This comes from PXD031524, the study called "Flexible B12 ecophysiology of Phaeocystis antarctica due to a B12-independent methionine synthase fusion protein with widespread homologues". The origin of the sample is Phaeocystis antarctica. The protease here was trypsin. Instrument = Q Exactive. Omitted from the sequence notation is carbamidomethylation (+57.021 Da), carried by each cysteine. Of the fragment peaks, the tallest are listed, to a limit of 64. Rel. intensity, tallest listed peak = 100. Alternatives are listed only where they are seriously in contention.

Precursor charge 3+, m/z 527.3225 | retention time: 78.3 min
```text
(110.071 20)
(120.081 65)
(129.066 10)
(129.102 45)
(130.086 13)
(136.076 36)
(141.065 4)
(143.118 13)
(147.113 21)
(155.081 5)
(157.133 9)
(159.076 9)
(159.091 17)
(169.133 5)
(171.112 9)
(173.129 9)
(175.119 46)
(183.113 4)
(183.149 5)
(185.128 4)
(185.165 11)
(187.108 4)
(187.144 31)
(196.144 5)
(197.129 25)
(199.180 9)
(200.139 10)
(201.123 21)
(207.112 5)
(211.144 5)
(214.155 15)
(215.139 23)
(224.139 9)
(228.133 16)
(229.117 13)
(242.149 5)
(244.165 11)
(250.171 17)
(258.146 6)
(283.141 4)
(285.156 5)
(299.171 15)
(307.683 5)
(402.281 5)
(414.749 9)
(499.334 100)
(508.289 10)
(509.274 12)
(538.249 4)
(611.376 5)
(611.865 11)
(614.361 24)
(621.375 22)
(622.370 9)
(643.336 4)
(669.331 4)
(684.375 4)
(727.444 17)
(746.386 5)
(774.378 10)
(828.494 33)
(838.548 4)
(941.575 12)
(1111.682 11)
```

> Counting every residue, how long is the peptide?
A total of 14 residues.

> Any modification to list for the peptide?
No modification to report.

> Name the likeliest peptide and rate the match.
QLVQGLLTIDPVKR - 99%

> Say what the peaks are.
| m/z | ion |
|---|---|
| 499.33 | y4 |
| 175.12 | y1 |
| 828.49 | y7 |
| 187.14 | int LT-CO |
| 197.13 | int PV |
| 614.36 | y5 |
| 215.14 | int LT |
| 621.38 | b6-H2O |
| 201.12 | int ID-CO |
| 727.44 | y6 |
| 250.17 | y4²⁺ |
| 228.13 | int VQ |
| 214.16 | a2 |
| 299.17 | y5-NH3²⁺ |
| 229.12 | int ID |
| 143.12 | int GL-CO |
| 509.27 | b5-NH3 |
| 941.58 | y8 |
| 611.87 | y11-NH3²⁺ |
| 1111.68 | y10 |
| 200.14 | int VQ-CO |
| 508.29 | b5-H2O |
| 171.11 | int GL |
| 414.75 | y7²⁺ |
| 224.14 | b2-H2O |
| 169.13 | int PV-CO |
| 402.28 | y3 |
| 242.15 | b2 |
| 285.16 | int VQG |
| 307.68 | y5²⁺ |

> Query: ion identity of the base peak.
You are looking at y4 at m/z 499.334, which corresponds to the last 4 residues (PVKR), charge 1+.

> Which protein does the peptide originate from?
Protein kinase domain-containing protein (PANT1444_LOCUS2151, A0A7S0HAL6), residues 43 to 56.

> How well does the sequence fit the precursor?
Calculated m/z: 527.3225; error: 0.0 ppm.

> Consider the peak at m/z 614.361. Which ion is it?
Peak at m/z 614.361, assigned y5: the last 5 residues (DPVKR), charge 1+.